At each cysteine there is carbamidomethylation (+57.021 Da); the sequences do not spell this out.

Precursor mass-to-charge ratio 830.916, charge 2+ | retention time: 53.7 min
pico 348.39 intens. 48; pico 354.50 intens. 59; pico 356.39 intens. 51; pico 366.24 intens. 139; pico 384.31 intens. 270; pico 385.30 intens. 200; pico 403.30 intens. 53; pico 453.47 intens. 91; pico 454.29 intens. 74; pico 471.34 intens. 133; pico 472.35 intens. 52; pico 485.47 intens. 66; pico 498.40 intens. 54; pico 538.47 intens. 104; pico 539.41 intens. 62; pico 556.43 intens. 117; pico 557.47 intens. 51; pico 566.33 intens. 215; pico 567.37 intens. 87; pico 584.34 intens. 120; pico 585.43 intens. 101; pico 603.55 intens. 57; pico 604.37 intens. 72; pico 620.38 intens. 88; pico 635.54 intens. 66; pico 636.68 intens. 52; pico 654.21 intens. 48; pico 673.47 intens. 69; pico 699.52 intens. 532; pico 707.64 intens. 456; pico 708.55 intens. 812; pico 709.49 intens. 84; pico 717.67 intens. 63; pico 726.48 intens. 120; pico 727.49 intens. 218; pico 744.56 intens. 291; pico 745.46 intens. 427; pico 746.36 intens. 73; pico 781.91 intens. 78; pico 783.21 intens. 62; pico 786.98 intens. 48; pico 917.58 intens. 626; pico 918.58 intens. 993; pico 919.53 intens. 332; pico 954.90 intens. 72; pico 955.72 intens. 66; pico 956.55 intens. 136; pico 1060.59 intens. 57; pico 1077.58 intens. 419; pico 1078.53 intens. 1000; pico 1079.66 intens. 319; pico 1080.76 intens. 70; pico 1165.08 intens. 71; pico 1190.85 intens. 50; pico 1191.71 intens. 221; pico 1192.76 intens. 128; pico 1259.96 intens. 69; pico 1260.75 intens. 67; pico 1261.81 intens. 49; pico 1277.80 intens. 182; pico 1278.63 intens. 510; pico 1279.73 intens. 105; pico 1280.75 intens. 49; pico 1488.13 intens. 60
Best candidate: VFHSLCPISW[Dioxidation]VQR
Estimated probability: 85%
Theoretical neutral mass: 1659.8191 Da
Explained intensity: 30%
Bonds covered: 5 of 12
From protein: Cytochrome c oxidase subunit (COX6B2, A0A8D0ZCX2)
Residues: 62-74
Species: Sus scrofa
Order not shown by the fragments: V1-H3, P7-S9, W10-R13
Matched peaks: 917.58 (y7); 707.64 (y11^2 or y5); 1077.58 (y8); 744.56 (b6); 384.31 (b3); 566.33 (b5-H2O); 1277.80 (y10); 366.24 (b3-H2O); 471.34 (b4); 726.48 (b6-H2O); 584.34 (b5); 556.43 (a5); 620.38 (y4); 567.37 (b5-H2O 13C); 1060.59 (y8-NH3); 472.35 (b4 13C); 356.39 (a3)

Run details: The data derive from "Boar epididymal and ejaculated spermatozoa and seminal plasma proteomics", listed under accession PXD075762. Sampled organism(s): Sus scrofa domesticus. Sample details: strain: Pietrain; material: ejaculated spermatozoa; health: mature fertile; fraction: gel band 19; extract: SDS extraction, SDS-PAGE in-gel tryptic digest. Protein cleavage by trypsin. The mass spectrometer used was LTQ Orbitrap Velos, with CID as the fragmentation method. Fragment masses are of low resolution, good to about 0.5 m/z.